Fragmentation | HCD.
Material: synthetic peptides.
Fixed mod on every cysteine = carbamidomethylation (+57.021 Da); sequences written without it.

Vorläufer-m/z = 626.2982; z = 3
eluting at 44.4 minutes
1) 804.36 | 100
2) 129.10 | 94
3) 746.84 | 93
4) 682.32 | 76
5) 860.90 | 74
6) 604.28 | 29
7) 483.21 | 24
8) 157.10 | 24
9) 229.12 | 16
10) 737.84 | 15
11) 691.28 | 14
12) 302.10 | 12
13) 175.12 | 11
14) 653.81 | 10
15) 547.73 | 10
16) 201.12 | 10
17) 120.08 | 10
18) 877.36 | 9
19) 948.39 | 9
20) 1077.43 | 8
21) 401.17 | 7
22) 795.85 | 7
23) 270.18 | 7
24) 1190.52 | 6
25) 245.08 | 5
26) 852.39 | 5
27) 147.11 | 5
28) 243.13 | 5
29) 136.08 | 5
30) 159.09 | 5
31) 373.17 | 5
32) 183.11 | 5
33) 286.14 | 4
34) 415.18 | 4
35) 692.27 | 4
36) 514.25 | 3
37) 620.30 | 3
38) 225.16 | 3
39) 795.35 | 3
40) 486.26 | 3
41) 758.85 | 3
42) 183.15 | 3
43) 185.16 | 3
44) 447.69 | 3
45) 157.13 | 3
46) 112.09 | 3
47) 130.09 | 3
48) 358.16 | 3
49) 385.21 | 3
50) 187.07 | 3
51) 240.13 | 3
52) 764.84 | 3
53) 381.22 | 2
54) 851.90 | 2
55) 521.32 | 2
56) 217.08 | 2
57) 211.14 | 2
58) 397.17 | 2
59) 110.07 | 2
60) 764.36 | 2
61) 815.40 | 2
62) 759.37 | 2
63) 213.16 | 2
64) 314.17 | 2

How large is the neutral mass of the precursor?
The m/z less the proton mass (1.00728), all multiplied by 3, is 1875.873 Da.

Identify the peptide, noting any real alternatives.
1. GVLDEGVLEAWGCCRR (prob. 99%)

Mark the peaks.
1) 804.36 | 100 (y13++)
2) 129.10 | 94 (a2+)
3) 746.84 | 93 (y12++)
4) 682.32 | 76 (y11++)
5) 860.90 | 74 (y14++)
6) 604.28 | 29 (y9++)
7) 483.21 | 24 (y7++)
8) 157.10 | 24 (b2+)
9) 229.12 | 16 (int LD)
10) 737.84 | 15 (y12-H2O++)
11) 691.28 | 14 (y5-NH3+)
12) 302.10 | 12 (int DEG)
13) 175.12 | 11 (y1+)
14) 653.81 | 10 (y10++)
15) 547.73 | 10 (y8++)
16) 201.12 | 10 (int LD-CO)
17) 120.08 | 10 (n/a)
18) 877.36 | 9 (y6-NH3+)
19) 948.39 | 9 (y7-NH3+)
20) 1077.43 | 8 (y8-NH3+)
21) 401.17 | 7 (int DEGV)
22) 795.85 | 7 (y13-NH3++)
23) 270.18 | 7 (b3+)
24) 1190.52 | 6 (y9-NH3+)
25) 245.08 | 5 (int DE)
26) 852.39 | 5 (y14-NH3++)
27) 147.11 | 5 (n/a)
28) 243.13 | 5 (int LE)
29) 136.08 | 5 (n/a)
30) 159.09 | 5 (W immonium)
31) 373.17 | 5 (n/a)
32) 183.11 | 5 (n/a)
33) 286.14 | 4 (int EGV)
34) 415.18 | 4 (int LDEG)
35) 692.27 | 4 (n/a)
36) 514.25 | 3 (b5+)
37) 620.30 | 3 (prec-H2O+++)
38) 225.16 | 3 (n/a)
39) 795.35 | 3 (y13-H2O++)
40) 486.26 | 3 (a5+)
41) 758.85 | 3 (n/a)
42) 183.15 | 3 (n/a)
43) 185.16 | 3 (int VL-CO)
44) 447.69 | 3 (y6++)
45) 157.13 | 3 (n/a)
46) 112.09 | 3 (R-NH3 immonium)
47) 130.09 | 3 (n/a)
48) 358.16 | 3 (int LDE)
49) 385.21 | 3 (b4+)
50) 187.07 | 3 (int EG)
51) 240.13 | 3 (n/a)
52) 764.84 | 3 (n/a)
53) 381.22 | 2 (n/a)
54) 851.90 | 2 (n/a)
55) 521.32 | 2 (n/a)
56) 217.08 | 2 (int DE-CO)
57) 211.14 | 2 (n/a)
58) 397.17 | 2 (n/a)
59) 110.07 | 2 (n/a)
60) 764.36 | 2 (n/a)
61) 815.40 | 2 (n/a)
62) 759.37 | 2 (n/a)
63) 213.16 | 2 (int VL)
64) 314.17 | 2 (int LEA)